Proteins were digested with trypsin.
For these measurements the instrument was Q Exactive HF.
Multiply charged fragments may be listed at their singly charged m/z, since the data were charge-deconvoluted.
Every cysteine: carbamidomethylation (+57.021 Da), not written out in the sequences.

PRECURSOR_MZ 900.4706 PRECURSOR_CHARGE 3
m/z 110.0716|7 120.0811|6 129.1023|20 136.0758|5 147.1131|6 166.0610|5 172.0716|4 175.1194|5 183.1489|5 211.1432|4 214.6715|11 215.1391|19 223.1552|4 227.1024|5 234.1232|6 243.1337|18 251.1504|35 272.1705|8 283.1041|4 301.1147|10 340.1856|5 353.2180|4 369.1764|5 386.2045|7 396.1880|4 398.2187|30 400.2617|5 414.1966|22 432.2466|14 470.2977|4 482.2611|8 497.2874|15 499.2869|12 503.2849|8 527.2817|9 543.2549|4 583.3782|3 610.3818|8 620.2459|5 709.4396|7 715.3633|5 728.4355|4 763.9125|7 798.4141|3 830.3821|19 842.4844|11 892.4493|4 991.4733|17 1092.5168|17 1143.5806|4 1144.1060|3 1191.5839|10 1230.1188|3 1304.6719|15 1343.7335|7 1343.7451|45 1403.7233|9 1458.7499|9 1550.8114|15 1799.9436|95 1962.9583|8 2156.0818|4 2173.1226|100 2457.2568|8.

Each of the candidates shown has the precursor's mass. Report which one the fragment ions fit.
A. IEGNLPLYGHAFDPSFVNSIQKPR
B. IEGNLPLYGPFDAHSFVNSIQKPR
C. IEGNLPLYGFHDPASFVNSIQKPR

Choose C, IEGNLPLYGFHDPASFVNSIQKPR. b and y ion matches: 12 for A, 12 for B and 15 for C.

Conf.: secure, 99%
Fragment matches:
- 110.0716: imm(H)
- 120.0811: imm(F)
- 136.0758: imm(Y)
- 172.0716: GN internal
- 175.1194: y1
- 183.1489: LP-CO internal
- 211.1432: LP internal
- 215.1391: a2
- 243.1337: b2
- 272.1705: y2
- 283.1041: EGN-H2O internal
- 301.1147: EGN internal
- 386.2045: a4
- 396.1880: b4-H2O
- 400.2617: y3
- 414.1966: b4
- 499.2869: a5
- 527.2817: b5
- 728.4355: y6
- 798.4141: y14²⁺
- 842.4844: y7
- 1343.7451: y12
- 1458.7499: y13
- 1799.9436: y16
- 1962.9583: y17
- 2156.0818: y19-NH3
- 2173.1226: y19
- 2457.2568: y22